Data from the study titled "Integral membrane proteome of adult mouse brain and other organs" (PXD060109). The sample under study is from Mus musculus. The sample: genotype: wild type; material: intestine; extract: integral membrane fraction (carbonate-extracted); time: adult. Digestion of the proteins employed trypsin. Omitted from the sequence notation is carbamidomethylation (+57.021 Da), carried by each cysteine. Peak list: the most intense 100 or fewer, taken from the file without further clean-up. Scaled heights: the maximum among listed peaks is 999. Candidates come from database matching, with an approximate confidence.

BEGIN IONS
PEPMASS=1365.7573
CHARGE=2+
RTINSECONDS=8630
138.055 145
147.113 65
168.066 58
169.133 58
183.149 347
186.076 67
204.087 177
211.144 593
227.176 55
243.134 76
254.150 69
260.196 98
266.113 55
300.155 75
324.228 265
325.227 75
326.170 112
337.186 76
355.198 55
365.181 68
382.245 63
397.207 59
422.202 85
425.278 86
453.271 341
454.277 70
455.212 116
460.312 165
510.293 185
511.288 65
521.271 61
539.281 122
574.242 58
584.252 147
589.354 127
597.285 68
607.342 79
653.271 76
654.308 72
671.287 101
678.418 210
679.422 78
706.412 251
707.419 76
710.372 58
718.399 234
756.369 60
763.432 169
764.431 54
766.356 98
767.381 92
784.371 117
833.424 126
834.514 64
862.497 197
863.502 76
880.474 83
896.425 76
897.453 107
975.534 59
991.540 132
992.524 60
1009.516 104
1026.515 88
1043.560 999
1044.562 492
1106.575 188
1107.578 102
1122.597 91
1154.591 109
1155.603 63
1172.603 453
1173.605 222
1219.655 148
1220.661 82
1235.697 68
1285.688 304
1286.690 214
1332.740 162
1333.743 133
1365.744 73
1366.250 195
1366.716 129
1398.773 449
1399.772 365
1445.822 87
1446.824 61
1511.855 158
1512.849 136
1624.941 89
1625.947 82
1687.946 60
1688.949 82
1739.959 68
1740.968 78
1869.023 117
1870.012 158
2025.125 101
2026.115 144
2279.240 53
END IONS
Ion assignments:
1043.560,y9
211.144,b2
1044.562,y9 iso1
1172.603,y10
1398.773,y12
1399.772,y12 iso1
183.149,a2
453.271,b4
1285.688,y11
324.228,b3
706.412,b7
718.399,y6
1173.605,y10 iso1
1286.690,y11 iso1
678.418,a7
862.497,b9
1106.575,b11
510.293,b5
763.432,b8
460.312,y4
1332.740,b13
1511.855,y13
1219.655,b12
584.252,int. PLDEE
1512.849,y13 iso1
1333.743,b13 iso1
991.540,b10
589.354,y5
833.424,y7
455.212,int. EPLD
326.170,int. PLD
1154.591,y10-H2O
1107.578,b11 iso1
671.287,int. PLDEES
260.196,y2
1624.941,y14
1445.822,b14
425.278,a4
1688.949,b16 iso1
1625.947,y14 iso1
1220.661,b12 iso1
607.342,b6
1740.968,y15 iso1
679.422,a7 iso1
707.419,b7 iso1
243.134,int. LE
863.502,b9 iso1
300.155,int. LEG
454.277,b4 iso1
254.150,int. GPV
1739.959,y15
597.285,int. PVGVED
147.113,y1
1155.603,y10-H2O iso1
1446.824,b14 iso1
1687.946,b16
975.534,y17-H2O^2
397.207,int. LEGP
227.176,int. LL
764.431,b8 iso1
Best match: PLLEGPVGVEDLILLEPLDEESLIK - almost certain
Modified residues: none | Intensity explained: 74% | Bonds covered: 21 of 24 | Protein's organism: Mus musculus | Measured neutral mass: 2729.500 Da